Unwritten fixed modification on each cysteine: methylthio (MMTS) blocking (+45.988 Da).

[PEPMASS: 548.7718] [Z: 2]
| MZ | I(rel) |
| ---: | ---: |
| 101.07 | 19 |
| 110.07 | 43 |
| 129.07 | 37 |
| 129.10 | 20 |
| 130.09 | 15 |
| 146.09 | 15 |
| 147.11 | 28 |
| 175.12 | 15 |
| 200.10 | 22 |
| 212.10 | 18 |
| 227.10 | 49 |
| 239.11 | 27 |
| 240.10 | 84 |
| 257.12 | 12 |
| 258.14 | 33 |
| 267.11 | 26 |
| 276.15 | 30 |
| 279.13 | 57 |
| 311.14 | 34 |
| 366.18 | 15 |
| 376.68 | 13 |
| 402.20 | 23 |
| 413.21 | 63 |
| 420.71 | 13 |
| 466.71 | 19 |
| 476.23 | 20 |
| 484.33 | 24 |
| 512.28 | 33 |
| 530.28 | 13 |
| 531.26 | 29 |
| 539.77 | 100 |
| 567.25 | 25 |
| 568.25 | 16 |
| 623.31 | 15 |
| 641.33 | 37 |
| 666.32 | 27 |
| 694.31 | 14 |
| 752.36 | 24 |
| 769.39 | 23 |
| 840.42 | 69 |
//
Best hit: QQAQEVHEK - 0.99
Mods: none | Elemental formula: C45H73N15O17 | Precursor mass error: -1.7 ppm | Bonds covered: 7 of 8 | Protein: Triosephosphate isomerase (TPI1, P60174) | Species: Homo sapiens | Measured neutral mass: 1095.529 Da | Cleavage: one end was not made by the enzyme | Order not shown by the fragments: none
Fragment ions: 101.07 -> a1+, 110.07 -> immonium H, 129.10 -> y1-H2O+, 130.09 -> y1-NH3+, 147.11 -> y1+, 200.10 -> internal-QA, 239.11 -> b2-H2O+, 240.10 -> b2-NH3+, 257.12 -> b2+, 258.14 -> y2-H2O+, 267.11 -> internal-HE, 276.15 -> y2+, 311.14 -> b3-NH3+, 366.18 -> internal-EVH, 376.68 -> y6-NH3++, 402.20 -> b7-H2O++, 413.21 -> y3+, 420.71 -> y7++, 466.71 -> b8-H2O++, 476.23 -> y8-NH3++, 512.28 -> y4+, 539.77 -> precursor-H2O++, 567.25 -> b5-H2O+, 623.31 -> y5-H2O+, 641.33 -> y5+, 666.32 -> b6-H2O+, 752.36 -> y6-NH3+, 769.39 -> y6+, 840.42 -> y7+

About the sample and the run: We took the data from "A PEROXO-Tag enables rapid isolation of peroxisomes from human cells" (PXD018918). The sample analysed here came from Homo sapiens. Digestion protease: trypsin. Instrument for these spectra: Q Exactive HF-X.